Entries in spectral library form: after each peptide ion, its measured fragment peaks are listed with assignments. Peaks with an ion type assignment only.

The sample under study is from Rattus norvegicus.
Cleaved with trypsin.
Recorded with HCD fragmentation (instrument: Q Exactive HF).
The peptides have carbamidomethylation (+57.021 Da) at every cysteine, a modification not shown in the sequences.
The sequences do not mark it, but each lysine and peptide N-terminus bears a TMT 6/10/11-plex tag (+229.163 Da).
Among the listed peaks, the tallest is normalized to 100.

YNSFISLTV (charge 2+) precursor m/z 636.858
118.087	12 y1+
120.081	100 immonium F
136.076	30 immonium Y
201.124	39 y2-H2O+
219.134	56 y2+
230.171	60 tag ion
284.161	11 internal SLT-H2O
302.170	10 internal SLT
393.233	7 b1+
507.277	10 b2+
576.298	12 b3-H2O+
594.306	45 b3+
713.380	10 a4+
741.379	86 b4+
826.468	6 a5+
854.459	44 b5+
923.487	56 b6-H2O+
941.499	47 b6+
1026.583	6 a7+
1036.562	10 b7-H2O+
1054.572	8 b7+
Probability correct: 99%

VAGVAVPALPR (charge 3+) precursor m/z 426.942
112.088	2 immonium R-NH3
141.102	9 internal PA-CO
158.093	2 y1-NH3+
169.097	17 internal PA
175.119	7 y1+
183.149	4 internal LP-CO
211.144	2 internal LP
230.171	26 tag ion
255.146	21 y2-NH3+
272.172	13 y2+
277.177	31 y5++
282.182	5 internal PAL
301.245	3 a1+
329.240	10 b1+
368.230	2 y3-NH3+
385.255	13 y3+
400.276	5 b2+
456.294	30 y4+
457.297	31 b3+
536.319	2 y5-NH3+
553.346	100 y5+
599.409	5 a5+
627.404	93 b5+
698.477	2 a6+
726.472	8 b6+
Probability correct: 99%